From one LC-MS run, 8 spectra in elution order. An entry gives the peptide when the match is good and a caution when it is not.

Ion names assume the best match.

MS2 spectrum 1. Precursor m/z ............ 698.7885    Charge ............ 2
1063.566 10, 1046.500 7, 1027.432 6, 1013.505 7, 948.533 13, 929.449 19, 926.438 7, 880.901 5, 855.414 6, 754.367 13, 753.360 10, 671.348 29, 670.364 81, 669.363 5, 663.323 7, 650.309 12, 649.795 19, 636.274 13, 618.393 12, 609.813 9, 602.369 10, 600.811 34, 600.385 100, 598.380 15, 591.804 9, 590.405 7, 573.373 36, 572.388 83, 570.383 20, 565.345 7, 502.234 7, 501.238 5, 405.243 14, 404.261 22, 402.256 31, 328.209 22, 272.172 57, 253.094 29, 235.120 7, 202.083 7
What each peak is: 253.09 [b2], 272.17 [y2], 565.35 [y5-H3PO4], 636.27 [b7-H3PO4], 649.80 [prec-H3PO4^2], 663.32 [y5], 1027.43 [b10-H3PO4], 1046.50 [y10-H3PO4]
Suggested sequence: HDSGGS[Phospho]LPLT[Phospho]PR
Confidence: 45%
Other candidates: HDS[Phospho]GGSLPLT[Phospho]PR, 45%
The fragments leave the site open.

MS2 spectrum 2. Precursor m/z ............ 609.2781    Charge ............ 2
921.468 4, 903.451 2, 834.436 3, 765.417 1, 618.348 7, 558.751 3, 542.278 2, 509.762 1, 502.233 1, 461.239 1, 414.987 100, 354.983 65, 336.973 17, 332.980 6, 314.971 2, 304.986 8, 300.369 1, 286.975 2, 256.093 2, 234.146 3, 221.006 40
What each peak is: 234.15 [y2], 461.24 [y9-H3PO4^2], 502.23 [b5-H3PO4], 509.76 [y10-H3PO4^2], 558.75 [y10^2], 618.35 [y6], 765.42 [y7], 834.44 [y8-H3PO4], 921.47 [y9-H3PO4]
Suggested sequence: TPSS[Phospho]FPSSLSK
Confidence: 70%
Other candidates: TPS[Phospho]SFPSSLSK, 20%
The fragments leave the site open.

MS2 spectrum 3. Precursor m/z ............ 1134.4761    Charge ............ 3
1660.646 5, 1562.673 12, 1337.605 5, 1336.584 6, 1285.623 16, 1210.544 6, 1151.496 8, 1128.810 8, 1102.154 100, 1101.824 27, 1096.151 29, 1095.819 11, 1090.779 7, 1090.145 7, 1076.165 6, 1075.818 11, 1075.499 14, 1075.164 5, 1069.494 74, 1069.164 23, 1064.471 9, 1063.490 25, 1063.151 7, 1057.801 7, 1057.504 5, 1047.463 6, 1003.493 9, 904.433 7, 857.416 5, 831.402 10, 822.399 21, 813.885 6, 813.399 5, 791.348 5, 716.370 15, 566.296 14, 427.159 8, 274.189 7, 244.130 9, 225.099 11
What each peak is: 225.10 [b2], 274.19 [y2], 427.16 [b4], 716.37 [y6], 791.35 [b7], 813.40 [y7-H2O], 822.40 [b15-H3PO4^2], 831.40 [y7], 904.43 [b8], 1003.49 [b9], 1047.46 [y9], 1101.82 [prec-H3PO4^3], 1102.15 [prec-H3PO4^3 M+1], 1128.81 [prec-NH3^3], 1210.54 [y10], 1336.58 [y12-H3PO4], 1562.67 [y14-H3PO4], 1660.65 [y14]
Suggested sequence: HSSDINHLVTQGRES[Phospho]PEGS[Phospho]YTDDANQEVR
Confidence: 80%
Other candidates: HSSDINHLVT[Phospho]QGRESPEGS[Phospho]YTDDANQEVR, 5%
The fragments leave the site open.

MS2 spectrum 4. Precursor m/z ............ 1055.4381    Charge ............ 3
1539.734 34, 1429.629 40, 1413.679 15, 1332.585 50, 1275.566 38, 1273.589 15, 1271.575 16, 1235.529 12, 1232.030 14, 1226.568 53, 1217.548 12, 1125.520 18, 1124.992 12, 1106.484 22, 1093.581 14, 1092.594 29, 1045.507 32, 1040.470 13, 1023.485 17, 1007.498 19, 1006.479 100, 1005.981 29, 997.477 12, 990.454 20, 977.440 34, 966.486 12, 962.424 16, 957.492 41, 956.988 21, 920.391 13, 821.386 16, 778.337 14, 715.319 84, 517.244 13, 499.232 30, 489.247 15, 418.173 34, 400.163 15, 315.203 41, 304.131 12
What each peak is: 304.13 [b3-H3PO4], 315.20 [y3], 418.17 [b4-H3PO4], 517.24 [b5-H3PO4], 715.32 [y14^2], 778.34 [y16-H3PO4^2], 962.42 [y20-H3PO4^2], 977.44 [y10], 1040.47 [y21-H3PO4^2], 1045.51 [b10-H3PO4], 1106.48 [y11], 1124.99 [y22^2], 1125.52 [y23-H3PO4^2], 1226.57 [y25-H3PO4^2], 1232.03 [y24^2], 1235.53 [y12], 1275.57 [y25^2], 1332.59 [y13], 1413.68 [b14-H3PO4], 1429.63 [y14]
Suggested sequence: SS[Phospho]FNVSDVARPEAAGS[Phospho]PPEEGGC[Carbamidomethyl]TEGTPAK
Confidence: 65%
Other candidates: S[Phospho]SFNVSDVARPEAAGS[Phospho]PPEEGGC[Carbamidomethyl]TEGTPAK, 30%
The fragments leave the site open.

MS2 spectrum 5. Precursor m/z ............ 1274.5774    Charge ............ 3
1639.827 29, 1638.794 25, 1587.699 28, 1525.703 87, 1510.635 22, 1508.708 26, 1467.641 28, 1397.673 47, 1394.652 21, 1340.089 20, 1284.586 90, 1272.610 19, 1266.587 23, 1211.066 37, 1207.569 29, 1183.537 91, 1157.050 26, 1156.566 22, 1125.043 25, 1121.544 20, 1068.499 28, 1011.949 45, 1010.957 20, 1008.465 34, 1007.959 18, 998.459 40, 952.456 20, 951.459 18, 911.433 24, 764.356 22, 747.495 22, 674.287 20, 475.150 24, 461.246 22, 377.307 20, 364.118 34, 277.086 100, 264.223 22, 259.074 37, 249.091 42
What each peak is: 461.25 [y5], 674.29 [internal-PM[Oxidation]DSNL], 764.36 [y8], 911.43 [y9], 998.46 [y10], 1156.57 [y22^2], 1183.54 [y12], 1266.59 [y13-H2O], 1284.59 [y13], 1340.09 [b25-NH3^2], 1397.67 [y14], 1508.71 [y15-NH3], 1510.64 [b14], 1525.70 [y15], 1638.79 [y16]
Suggested sequence: STST[Phospho]PNVHM[Oxidation]VSTTAPM[Oxidation]DSNLIQLTGQSFSTDAAGSR
Confidence: 30%
Other candidates: S[Phospho]TSTPNVHM[Oxidation]VSTTAPM[Oxidation]DSNLIQLTGQSFSTDAAGSR, 20%; STS[Phospho]TPNVHM[Oxidation]VSTTAPM[Oxidation]DSNLIQLTGQSFSTDAAGSR, 15%; STSTPNVHM[Oxidation]VS[Phospho]TTAPM[Oxidation]DSNLIQLTGQSFSTDAAGSR, 10%
The fragments leave the site open.

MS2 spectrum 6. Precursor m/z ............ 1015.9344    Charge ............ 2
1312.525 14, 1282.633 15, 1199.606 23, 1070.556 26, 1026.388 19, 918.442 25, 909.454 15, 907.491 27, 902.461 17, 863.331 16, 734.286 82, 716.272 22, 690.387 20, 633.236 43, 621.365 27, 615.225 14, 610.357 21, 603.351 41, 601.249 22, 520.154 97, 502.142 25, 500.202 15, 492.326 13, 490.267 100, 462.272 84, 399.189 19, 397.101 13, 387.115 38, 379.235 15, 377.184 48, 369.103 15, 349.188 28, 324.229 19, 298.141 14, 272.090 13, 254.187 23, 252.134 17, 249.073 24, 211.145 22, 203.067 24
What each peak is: 203.07 [internal-DS], 211.15 [internal-PL], 249.07 [y2], 298.14 [b3], 324.23 [internal-PLL], 377.18 [b4-H2O], 379.24 [internal-PAPL], 490.27 [b5-H2O], 520.15 [y5-H3PO4], 603.35 [b6-H2O], 610.36 [internal-PLLSAQ], 621.37 [b6], 633.24 [y6-H3PO4], 690.39 [b7-H2O], 734.29 [y7-H3PO4], 863.33 [y8-H3PO4], 907.49 [b9], 1026.39 [y9-H3PO4], 1070.56 [b10], 1199.61 [b11], 1282.63 [b12-H2O], 1312.53 [y12-H3PO4]
Suggested sequence: EPAPLLSAQYETLS[Phospho]DSDD
Confidence: 70%
Other candidates: EPAPLLSAQYETLSDS[Phospho]DD, 20%
The fragments leave the site open.

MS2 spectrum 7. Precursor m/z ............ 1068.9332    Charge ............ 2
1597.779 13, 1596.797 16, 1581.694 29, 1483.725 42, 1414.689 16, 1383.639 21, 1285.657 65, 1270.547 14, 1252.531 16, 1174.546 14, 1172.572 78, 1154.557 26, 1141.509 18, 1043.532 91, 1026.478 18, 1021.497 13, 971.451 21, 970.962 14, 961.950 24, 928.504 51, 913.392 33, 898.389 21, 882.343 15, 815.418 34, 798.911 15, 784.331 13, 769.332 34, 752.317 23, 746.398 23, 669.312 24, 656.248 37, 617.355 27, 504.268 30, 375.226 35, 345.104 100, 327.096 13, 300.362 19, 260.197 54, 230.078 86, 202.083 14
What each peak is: 202.08 [a2], 230.08 [b2], 260.20 [y2], 327.10 [b3-H2O], 345.10 [b3], 375.23 [y3], 504.27 [y4], 617.36 [y5], 656.25 [b6-H3PO4], 746.40 [y6], 769.33 [b7-H3PO4], 815.42 [y7-H3PO4], 898.39 [b8-H3PO4], 913.39 [y7], 928.50 [y8-H3PO4], 1026.48 [y8], 1043.53 [y9-H3PO4], 1141.51 [y9], 1172.57 [y10-H3PO4], 1252.53 [y10-H2O], 1270.55 [y10], 1285.66 [y11-H3PO4], 1383.64 [y11], 1414.69 [y12-H3PO4], 1581.69 [y13-H3PO4]
Suggested sequence: NDDIS[Phospho]ELEDLS[Phospho]ELEDLK
Confidence: 99%
Other candidates: none
Error: +3.8 ppm | Matched intensity: 77%

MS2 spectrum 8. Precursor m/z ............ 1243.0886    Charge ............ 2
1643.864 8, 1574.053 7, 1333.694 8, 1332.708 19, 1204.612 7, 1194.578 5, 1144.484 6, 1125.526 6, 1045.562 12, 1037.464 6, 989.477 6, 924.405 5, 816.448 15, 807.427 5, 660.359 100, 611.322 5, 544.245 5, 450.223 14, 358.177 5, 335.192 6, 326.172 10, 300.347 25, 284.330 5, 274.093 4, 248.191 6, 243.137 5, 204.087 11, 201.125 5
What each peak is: 201.13 [internal-LS], 326.17 [internal-PLD], 335.19 [y3], 450.22 [y4], 544.25 [b5], 660.36 [y6], 816.45 [y8], 1045.56 [y10], 1332.71 [y13], 1643.86 [y16]
Suggested sequence: [Gln->pyro-Glu]-QFSPTMS[Phospho]PTLSSITQGVPLDTSK
Confidence: 75%
Other candidates: [Gln->pyro-Glu]-QFS[Phospho]PTMSPTLSSITQGVPLDTSK, 10%
The fragments leave the site open.

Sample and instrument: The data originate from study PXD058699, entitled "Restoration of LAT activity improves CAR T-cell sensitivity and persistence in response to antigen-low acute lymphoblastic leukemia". The analysed material came from Homo sapiens. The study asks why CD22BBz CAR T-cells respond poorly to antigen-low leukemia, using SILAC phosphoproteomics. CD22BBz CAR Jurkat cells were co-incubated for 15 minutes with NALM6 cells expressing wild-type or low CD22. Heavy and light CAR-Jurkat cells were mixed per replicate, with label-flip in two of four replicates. Proteolysis was carried out with trypsin. The spectra come from Q Exactive HF-X, and fragmentation was by HCD.